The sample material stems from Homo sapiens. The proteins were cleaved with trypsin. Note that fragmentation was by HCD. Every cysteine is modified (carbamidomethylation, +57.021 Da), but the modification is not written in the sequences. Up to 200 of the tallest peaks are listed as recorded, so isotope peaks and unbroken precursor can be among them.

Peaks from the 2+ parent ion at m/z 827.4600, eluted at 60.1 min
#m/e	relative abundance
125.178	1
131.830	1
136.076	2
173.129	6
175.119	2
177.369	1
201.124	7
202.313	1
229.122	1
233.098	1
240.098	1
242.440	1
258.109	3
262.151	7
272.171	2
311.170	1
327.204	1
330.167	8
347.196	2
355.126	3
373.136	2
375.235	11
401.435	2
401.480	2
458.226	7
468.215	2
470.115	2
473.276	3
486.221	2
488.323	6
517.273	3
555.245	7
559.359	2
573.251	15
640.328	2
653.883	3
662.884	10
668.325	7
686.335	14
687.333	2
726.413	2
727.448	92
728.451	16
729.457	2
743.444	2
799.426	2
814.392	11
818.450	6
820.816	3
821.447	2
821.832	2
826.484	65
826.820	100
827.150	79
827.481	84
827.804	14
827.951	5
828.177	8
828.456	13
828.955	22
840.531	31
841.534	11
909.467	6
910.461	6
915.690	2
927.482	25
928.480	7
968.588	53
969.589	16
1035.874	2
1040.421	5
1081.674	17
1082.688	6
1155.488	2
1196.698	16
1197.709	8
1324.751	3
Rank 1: SLEQN[Deamidated]IQLPAALLSR - 99%
Mods: deamidation on N5
Precursor mass error: -2.6 ppm
Bond coverage: 12 of 14
Protein: DNA replication licensing factor MCM7 (MCM7, P33993)
Protein's organism: Homo sapiens
Measured neutral mass: 1652.905 Da
Residues the ladder does not order: S1-L2, P9-A10
Assignments:
y1 175.119
y2 262.151
y3 375.235
y4 488.323
y5 559.359
y7 727.448
y8 840.531
y9 968.588
y10 1081.674
y11 1196.698
y12 1324.751
y12 2+ 662.884
b2 201.124
b3 330.167
b4 458.226
b5 573.251
b6 686.335
b7 814.392
b8 927.482
y12-H2O 2+ 653.883
b5-H2O 555.245
b6-H2O 668.325
b8-H2O 909.467
b8-NH3 910.461
a2 173.129
precursor-H2O 2+ 818.450
internal EQ-H2O 240.098
internal EQ 258.109
internal EQN[Deamidated]-H2O 355.126
internal EQN[Deamidated] 373.136
internal LEQN[Deamidated] 486.221
b6 isotope 687.333
y7 isotope 728.451
y7 2nd isotope 729.457
y8 isotope 841.534
b8 isotope 928.480
y9 isotope 969.589
y11 isotope 1197.709